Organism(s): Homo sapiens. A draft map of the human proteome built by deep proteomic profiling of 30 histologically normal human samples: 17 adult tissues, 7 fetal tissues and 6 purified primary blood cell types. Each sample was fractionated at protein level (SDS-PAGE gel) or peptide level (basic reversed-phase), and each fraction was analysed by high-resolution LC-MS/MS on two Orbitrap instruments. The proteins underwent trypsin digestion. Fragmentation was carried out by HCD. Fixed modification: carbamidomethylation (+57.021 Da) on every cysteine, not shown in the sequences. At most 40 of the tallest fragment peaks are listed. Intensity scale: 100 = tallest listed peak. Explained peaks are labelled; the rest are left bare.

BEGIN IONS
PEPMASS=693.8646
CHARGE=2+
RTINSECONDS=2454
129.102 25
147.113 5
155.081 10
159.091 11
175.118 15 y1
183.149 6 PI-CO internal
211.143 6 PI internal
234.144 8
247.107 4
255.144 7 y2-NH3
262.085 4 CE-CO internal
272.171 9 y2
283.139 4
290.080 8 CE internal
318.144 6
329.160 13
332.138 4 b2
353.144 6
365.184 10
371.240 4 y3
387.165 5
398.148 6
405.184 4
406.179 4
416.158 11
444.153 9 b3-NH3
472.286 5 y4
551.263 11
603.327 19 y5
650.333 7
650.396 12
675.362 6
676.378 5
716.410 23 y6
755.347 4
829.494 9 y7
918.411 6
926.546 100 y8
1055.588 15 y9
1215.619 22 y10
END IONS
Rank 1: [Carbamyl]-KCEPIIMTVPR (99%)
Mass error: -0.9 ppm; Explained intensity: 60%; Cleavages seen: 10 of 10; Observed mass: 1385.715 Da; Order not fixed by the main ion series: none